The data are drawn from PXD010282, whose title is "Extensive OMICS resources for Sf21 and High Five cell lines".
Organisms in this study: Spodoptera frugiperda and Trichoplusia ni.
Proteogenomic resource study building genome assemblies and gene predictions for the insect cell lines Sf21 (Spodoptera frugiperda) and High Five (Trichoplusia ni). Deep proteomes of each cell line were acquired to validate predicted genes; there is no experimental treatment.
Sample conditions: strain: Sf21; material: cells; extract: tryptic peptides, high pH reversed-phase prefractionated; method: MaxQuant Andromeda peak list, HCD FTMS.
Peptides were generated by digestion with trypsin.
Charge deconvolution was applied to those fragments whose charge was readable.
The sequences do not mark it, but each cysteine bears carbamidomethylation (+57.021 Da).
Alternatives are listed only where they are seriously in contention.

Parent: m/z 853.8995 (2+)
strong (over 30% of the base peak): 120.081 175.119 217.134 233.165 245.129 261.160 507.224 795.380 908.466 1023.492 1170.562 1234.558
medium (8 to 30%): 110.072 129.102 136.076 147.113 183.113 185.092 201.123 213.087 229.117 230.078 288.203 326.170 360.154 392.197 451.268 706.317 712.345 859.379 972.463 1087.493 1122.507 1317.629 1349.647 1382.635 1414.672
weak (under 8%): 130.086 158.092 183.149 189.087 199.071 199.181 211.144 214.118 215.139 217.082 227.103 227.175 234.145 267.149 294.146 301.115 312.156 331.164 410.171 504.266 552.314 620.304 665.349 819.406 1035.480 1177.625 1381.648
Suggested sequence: IDPFFDIM(+15.99)CTYLR 0.99
Modified residues: oxidation on M8; Precursor mass error: +0.0 ppm; Intensity explained: 58%; Bonds covered: 11 of 12; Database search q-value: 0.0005; Precursor neutral mass: 1705.784 Da; Residues the ladder does not order: I1-D2
Identified fragments: 175.119 (y1 +R), 288.203 (y2 +L), 451.268 (y3 +Y), 552.314 (y4 +T), 712.345 (y5 +C), 859.379 (y6 +M(+15.99)), 972.463 (y7 +I), 1087.493 (y8 +D), 1234.558 (y9 +F), 229.117 (b2 +ID), 326.170 (b3 +P), 620.304 (b5 +FF), 158.092 (y1-NH3), 795.380 (y6-CH4SO), 908.466 (y7-CH4SO), 1023.492 (y8-CH4SO), 1170.562 (y9-CH4SO), 1317.629 (y10-CH4SO), 1414.672 (y11-CH4SO), 201.123 (a2), 360.154 (int DPF), 392.197 (int PFF), 410.171 (int FFD), 507.224 (int DPFF), 120.081 (imm. F), 136.076 (imm. Y)